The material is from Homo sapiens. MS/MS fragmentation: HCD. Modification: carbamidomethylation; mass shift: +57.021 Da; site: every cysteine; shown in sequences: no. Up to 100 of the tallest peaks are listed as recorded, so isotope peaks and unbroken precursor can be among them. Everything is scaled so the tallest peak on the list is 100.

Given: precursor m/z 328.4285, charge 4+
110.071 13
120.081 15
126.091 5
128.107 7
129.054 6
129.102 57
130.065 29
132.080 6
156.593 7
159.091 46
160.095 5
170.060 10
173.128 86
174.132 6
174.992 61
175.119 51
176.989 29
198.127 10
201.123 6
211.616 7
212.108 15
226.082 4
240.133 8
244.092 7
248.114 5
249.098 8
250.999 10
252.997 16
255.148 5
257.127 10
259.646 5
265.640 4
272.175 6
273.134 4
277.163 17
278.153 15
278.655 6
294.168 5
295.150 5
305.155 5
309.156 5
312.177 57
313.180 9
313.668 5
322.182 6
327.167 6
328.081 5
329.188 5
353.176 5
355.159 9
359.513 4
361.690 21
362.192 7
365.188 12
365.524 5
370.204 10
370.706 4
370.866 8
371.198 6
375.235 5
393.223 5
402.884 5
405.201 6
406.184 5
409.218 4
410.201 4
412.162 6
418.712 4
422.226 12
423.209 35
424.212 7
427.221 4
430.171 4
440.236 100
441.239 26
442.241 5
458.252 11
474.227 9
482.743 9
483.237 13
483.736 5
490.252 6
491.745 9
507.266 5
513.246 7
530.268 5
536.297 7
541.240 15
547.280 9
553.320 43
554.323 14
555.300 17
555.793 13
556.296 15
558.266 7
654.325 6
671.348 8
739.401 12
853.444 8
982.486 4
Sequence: SLKENWLQHR [99%]
Mods: none | Theoretical neutral mass: 1309.6891 Da | Matched intensity: 59% | Protein: Rap guanine nucleotide exchange factor 5 (RAPGEF5, Q92565) | Protein positions: 225-234 | Measured neutral mass: 1309.685 Da | Order not fixed by the main ion series: S1-L2
Fragment ions: {"175.119": "y1 +R", "312.177": "y2 +H", "156.593": "y2++", "440.236": "y3 +Q", "553.320": "y4 +L", "277.163": "y4++", "739.401": "y5 +W", "370.204": "y5++", "853.444": "y6 +N", "427.221": "y6++", "982.486": "y7 +E", "491.745": "y7++", "555.793": "y8++ +K", "370.866": "y8+++", "201.123": "b2 +SL", "294.168": "y2-H2O", "295.150": "y2-NH3", "422.226": "y3-H2O", "423.209": "y3-NH3", "212.108": "y3-NH3++", "536.297": "y4-NH3", "361.690": "y5-NH3++", "418.712": "y6-NH3++", "482.743": "y7-H2O++", "483.237": "y7-NH3++", "547.280": "y8-NH3++", "173.128": "a2", "226.082": "internal EN-H2O", "244.092": "internal EN", "412.162": "internal ENW-H2O", "430.171": "internal ENW", "558.266": "internal KENW", "110.071": "imm(H)", "159.091": "imm(W)", "160.095": "imm(W) 13C", "174.132": "a2 13C", "313.180": "y2 13C", "362.192": "y5-NH3++ 13C", "370.706": "y5++ 13C", "371.198": "y8+++ 13C", "424.212": "y3-NH3 13C", "441.239": "y3 13C", "442.241": "y3 13C2", "483.736": "y7-NH3++ 13C", "554.323": "y4 13C", "556.296": "y8++ 13C"}